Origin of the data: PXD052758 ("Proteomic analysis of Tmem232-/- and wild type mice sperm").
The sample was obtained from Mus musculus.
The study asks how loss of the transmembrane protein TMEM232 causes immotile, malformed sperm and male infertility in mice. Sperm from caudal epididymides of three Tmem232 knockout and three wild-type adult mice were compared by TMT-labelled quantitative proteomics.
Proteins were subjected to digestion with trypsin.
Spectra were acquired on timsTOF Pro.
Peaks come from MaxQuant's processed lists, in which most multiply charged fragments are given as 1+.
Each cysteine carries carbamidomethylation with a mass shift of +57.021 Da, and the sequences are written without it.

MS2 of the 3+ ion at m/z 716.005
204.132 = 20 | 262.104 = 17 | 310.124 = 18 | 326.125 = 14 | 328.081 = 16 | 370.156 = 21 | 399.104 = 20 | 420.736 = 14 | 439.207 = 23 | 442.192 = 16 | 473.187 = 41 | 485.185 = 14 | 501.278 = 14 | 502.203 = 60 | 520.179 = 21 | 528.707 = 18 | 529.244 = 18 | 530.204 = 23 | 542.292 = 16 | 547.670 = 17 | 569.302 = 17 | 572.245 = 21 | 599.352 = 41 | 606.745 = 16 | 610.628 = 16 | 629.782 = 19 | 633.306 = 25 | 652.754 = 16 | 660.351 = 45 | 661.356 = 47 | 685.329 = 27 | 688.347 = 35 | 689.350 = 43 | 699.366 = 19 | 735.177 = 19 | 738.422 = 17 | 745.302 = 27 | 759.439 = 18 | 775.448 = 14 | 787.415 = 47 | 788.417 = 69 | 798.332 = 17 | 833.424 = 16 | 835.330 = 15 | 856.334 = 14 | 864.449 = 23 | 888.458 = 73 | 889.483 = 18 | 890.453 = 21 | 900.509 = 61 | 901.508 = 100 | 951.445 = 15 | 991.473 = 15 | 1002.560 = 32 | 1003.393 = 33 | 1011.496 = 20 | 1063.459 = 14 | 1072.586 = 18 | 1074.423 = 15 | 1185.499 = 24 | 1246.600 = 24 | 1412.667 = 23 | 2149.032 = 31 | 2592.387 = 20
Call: EDDQKEEEAALDLDELVGK
Estimated confidence: 90%
PTMs: none | Formula: C89H144N22O39 | Intensity explained: 24% | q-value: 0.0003 | Protein: Dynein axonemal intermediate chain 2 (Dnai2, A2AC93) | Residues: 529-547 | Taxon: Mus musculus | Order not shown by the fragments: E1-E6, D12-L13, D14-V17, G18-K19
Ion assignments:
  204.132 y2
  473.187 int(DLDE)
  501.278 y9^2+
  502.203 b8^2+
  528.707 b9-H2O^2+
  629.782 b11^2+
  660.351 y6
  745.302 b6
  856.334 b7-H2O
  888.458 y8
  1003.393 b8
  1072.586 y10
  1074.423 b9